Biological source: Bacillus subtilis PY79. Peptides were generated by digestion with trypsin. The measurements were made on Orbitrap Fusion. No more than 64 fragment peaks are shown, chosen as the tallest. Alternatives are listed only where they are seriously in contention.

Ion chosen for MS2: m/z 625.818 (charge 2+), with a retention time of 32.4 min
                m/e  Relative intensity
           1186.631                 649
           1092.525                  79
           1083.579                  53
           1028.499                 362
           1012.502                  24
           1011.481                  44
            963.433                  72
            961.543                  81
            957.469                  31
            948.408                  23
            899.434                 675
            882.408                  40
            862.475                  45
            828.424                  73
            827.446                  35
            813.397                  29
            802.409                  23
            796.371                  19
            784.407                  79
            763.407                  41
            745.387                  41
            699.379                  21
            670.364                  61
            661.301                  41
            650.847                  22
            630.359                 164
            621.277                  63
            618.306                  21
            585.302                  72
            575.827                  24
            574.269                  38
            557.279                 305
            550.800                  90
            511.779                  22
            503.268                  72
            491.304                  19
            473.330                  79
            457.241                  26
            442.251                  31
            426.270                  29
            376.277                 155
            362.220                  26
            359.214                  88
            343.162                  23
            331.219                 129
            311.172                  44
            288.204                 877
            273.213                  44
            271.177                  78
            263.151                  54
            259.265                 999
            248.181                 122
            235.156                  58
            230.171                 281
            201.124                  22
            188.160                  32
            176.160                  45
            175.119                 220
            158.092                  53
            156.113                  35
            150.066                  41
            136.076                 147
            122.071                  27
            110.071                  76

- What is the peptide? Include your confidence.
  (+229.16)-EM(+15.99)DINDLR [very high]

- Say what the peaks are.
  y1+ 175.119
y2+ 288.204
y5+ 630.359
y6+ 745.387
b1+ 359.214
b3+ 621.277
b6+ 963.433
y1-NH3+ 158.092
y2-NH3+ 271.177
y7-CH4SO+ 828.424
b2-CH4SO+ 442.251
b3-CH4SO+ 557.279
b4-CH4SO+ 670.364
b5-CH4SO+ 784.407
b6-CH4SO+ 899.434
a1+ 331.219
int. DIN 343.162
intact tag 230.171

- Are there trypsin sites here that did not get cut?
  No site was missed.